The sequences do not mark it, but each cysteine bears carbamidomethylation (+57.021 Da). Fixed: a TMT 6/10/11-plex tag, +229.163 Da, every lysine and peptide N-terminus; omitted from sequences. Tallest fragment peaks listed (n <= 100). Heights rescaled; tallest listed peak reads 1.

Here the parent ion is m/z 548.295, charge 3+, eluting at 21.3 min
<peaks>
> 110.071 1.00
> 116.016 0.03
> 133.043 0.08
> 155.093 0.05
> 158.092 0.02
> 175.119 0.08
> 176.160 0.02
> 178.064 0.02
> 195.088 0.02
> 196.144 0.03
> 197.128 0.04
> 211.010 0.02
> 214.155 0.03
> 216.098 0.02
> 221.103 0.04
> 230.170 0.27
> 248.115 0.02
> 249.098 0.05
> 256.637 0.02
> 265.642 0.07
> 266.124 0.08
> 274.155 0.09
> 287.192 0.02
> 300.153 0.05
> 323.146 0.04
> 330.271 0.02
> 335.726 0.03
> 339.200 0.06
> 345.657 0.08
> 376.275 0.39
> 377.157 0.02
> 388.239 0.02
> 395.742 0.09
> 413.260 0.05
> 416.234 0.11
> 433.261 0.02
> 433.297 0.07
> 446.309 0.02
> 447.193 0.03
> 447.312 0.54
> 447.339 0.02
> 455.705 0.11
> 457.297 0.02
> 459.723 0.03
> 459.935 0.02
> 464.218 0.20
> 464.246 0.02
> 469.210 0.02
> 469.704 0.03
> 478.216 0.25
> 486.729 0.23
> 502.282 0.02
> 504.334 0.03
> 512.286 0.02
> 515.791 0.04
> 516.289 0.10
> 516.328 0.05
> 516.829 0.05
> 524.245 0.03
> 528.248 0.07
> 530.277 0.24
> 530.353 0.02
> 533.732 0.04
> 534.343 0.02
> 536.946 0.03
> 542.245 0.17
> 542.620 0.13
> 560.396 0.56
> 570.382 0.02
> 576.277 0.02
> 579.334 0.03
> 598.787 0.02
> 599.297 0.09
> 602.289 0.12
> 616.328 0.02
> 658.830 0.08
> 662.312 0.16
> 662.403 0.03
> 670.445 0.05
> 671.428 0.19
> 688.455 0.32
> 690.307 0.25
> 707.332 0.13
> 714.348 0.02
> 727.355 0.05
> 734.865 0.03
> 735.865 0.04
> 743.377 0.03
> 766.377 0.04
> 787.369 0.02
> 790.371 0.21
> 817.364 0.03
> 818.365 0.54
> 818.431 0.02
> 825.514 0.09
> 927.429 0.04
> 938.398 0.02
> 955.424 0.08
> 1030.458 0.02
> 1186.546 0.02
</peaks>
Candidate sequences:
1. GENCQHQLAK | 99%
PTMs: only the fixed ones
Matched intensity: 65%
Cleavages seen: 9 of 9
Source protein: Tetratricopeptide repeat protein 38 (Ttc38, A3KMP2)
Protein's organism: Mus musculus
Measured neutral mass: 1641.863 Da
Order taken from the database: none
Marked peaks:
y1 +K 376.275
y2 +A 447.312
y3 +L 560.396
y4 +Q 688.455
y5 +H 825.514
y5^2+ 413.260
b1 +G 287.192
b2 +E 416.234
b3 +N 530.277
b4 +C 690.307
b5 +Q 818.365
b6 +H 955.424
b6^2+ 478.216
b7^2+ +Q 542.245
b8^2+ +L 598.787
y4-H2O 670.445
y4-NH3 671.428
b6-NH3 938.398
b6-H2O^2+ 469.210
b6-NH3^2+ 469.704
b7-NH3^2+ 533.732
a2 388.239
a3 502.282
a4 662.312
a5 790.371
a6 927.429
p-NH3^3+ 542.620
int. QH 266.124
imm(H) 110.071
imm(C(cam)) 133.043
whole tag 230.170

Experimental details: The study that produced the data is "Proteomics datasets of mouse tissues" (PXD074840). Origin (species): Mus musculus. Recorded for this sample: strain: C57BL/6N; sex: male and female mixed in TMT set. For digestion, trypsin was used. Acquired on Orbitrap Exploris 240 with HCD.